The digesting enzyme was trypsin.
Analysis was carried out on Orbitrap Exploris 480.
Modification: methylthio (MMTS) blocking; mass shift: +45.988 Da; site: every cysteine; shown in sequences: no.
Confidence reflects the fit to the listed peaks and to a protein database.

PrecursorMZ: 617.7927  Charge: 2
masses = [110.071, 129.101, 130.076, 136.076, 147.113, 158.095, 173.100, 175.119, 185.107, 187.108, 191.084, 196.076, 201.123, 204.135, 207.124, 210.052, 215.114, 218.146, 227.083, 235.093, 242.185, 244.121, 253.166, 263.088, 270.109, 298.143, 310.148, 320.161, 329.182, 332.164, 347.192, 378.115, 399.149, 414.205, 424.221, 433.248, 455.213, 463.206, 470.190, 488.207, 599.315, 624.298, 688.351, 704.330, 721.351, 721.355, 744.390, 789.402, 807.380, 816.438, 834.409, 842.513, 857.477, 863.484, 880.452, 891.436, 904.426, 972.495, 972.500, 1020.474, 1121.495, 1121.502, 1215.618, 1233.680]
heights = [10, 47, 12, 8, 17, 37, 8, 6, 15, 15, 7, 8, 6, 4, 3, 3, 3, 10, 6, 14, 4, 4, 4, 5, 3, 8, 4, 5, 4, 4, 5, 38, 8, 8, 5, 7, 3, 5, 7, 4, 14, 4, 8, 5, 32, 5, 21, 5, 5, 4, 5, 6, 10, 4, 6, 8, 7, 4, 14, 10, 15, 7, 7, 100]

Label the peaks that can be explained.
129.101 y1-H2O+, 147.113 y1+, 201.123 y2-NH3+, 235.093 a2+, 263.088 b2+, 270.109 internal-PGD, 310.148 b5++, 329.182 y3-H2O+, 347.192 y3+, 378.115 b3+, 399.149 internal-PGDE, 470.190 internal-PGDEA, 744.390 y7+, 857.477 y8+, 972.500 y9+, 1121.495 y10+

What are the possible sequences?
LCDLKPGDEAK - 0.99

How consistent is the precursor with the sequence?
theoretical_mz=617.7939; error=-2.0 ppm.

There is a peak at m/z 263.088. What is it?
The signal at m/z 263.088 is annotated b2+: the first 2 residues (LC), charge 1+.